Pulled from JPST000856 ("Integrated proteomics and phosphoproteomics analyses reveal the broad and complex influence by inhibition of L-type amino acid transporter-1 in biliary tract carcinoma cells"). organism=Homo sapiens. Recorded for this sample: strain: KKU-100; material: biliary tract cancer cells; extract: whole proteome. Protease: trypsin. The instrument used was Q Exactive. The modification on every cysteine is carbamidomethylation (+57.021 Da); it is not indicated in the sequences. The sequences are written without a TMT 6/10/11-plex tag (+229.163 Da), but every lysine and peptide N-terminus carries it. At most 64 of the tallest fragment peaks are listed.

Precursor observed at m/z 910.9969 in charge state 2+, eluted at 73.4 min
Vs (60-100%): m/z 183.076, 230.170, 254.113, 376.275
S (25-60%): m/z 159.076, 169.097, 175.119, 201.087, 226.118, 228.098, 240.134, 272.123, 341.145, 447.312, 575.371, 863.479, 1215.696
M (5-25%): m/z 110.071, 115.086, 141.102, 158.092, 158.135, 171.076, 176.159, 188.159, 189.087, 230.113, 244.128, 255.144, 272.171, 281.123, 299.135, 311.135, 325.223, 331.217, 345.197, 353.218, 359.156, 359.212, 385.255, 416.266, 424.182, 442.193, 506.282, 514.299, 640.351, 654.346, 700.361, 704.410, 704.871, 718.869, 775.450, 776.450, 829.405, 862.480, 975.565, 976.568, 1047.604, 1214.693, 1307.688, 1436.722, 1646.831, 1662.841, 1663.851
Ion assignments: 175.119 (y1); 272.171 (y2); 385.255 (y3); 514.299 (y4); 700.361 (y6); 829.405 (y7); 359.212 (b1); 506.282 (b2); 1307.688 (b7); 654.346 (b7++); 1436.722 (b8); 718.869 (b8++); 158.092 (y1-NH3); 255.144 (y2-NH3); 331.217 (a1); 230.170 (whole tag)
Call: EFKEEGEEIPR
Confidence: 99%
Theoretical neutral mass: 1819.9722 Da | Error: +3.9 ppm | Matched intensity: 21% | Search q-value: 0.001 | Source protein: Apoptotic chromatin condensation inducer in the nucleus (ACIN1, Q9UKV3) | Location: 303-313